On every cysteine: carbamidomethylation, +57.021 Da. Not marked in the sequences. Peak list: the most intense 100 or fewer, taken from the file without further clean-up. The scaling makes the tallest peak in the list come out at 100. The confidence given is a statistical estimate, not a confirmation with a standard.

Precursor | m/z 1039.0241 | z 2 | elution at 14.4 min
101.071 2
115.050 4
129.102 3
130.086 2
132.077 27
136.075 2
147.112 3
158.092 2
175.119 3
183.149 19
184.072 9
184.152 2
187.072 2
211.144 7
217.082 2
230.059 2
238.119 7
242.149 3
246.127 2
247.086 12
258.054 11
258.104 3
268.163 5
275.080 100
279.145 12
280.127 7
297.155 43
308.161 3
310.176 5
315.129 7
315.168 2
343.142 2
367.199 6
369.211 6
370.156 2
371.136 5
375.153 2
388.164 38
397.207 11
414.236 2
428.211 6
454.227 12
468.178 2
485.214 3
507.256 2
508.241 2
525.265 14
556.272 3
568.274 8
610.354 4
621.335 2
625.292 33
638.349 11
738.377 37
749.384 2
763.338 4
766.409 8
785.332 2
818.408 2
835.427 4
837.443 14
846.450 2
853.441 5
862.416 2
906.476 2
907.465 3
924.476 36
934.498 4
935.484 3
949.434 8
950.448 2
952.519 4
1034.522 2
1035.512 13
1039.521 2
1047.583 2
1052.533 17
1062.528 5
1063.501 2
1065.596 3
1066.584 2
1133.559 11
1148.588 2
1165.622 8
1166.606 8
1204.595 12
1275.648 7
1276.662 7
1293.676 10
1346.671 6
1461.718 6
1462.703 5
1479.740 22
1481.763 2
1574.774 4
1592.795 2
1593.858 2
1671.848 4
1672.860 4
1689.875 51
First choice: NCIPIGEQLQSVLGNSGYK
Estimated confidence: secure, 99%
Backbone bonds with an ion: 16 of 18
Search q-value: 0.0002
Neutral mass: 2076.034 Da
Order not shown by the fragments: N1-C2, G6-E7
Interpreted peaks: 101.07 imm. Q | 129.10 y(1)-H2O | 130.09 y(1)-NH3 | 136.08 imm. Y | 147.11 y(1) | 183.15 internal IP-CO | 184.15 internal IP-CO 13C | 187.07 internal GE | 211.14 internal IP | 242.15 internal QL | 247.09 a(2) | 258.05 b(2)-NH3 | 268.16 internal PIG | 275.08 b(2) | 297.16 internal QSV-H2O | 310.18 y(2) | 315.13 internal GEQ | 315.17 internal QSV | 367.20 y(3) | 370.16 b(3)-H2O | 371.14 b(3)-NH3 | 388.16 b(3) | 397.21 internal PIGE | 428.21 internal IGEQ | 454.23 y(4) | 485.21 b(4) | 525.27 internal PIGEQ | 568.27 y(5) | 625.29 y(6) | 638.35 internal PIGEQL | 738.38 y(7) | 837.44 y(8) | 924.48 y(9) | 1034.52 y(10)-H2O | 1035.51 y(10)-NH3 | 1052.53 y(10) | 1148.59 y(11)-NH3 | 1165.62 y(11) | 1293.68 y(12) | 1461.72 y(14)-H2O | 1462.70 y(14)-NH3 | 1479.74 y(14) | 1689.88 y(16)
Likely co-fragmented peptide: ESSEALDAAAALSVAECVER [z=2] - 175.12 y(1) | 217.08 b(2) | 763.34 y(6) | 949.43 y(8) | 1062.53 y(9) | 1133.56 y(10) | 1204.60 y(11) | 1346.67 y(13) | 1574.77 y(15)

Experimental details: The proteins underwent trypsin digestion. Acquisition was done on Orbitrap Fusion Lumos.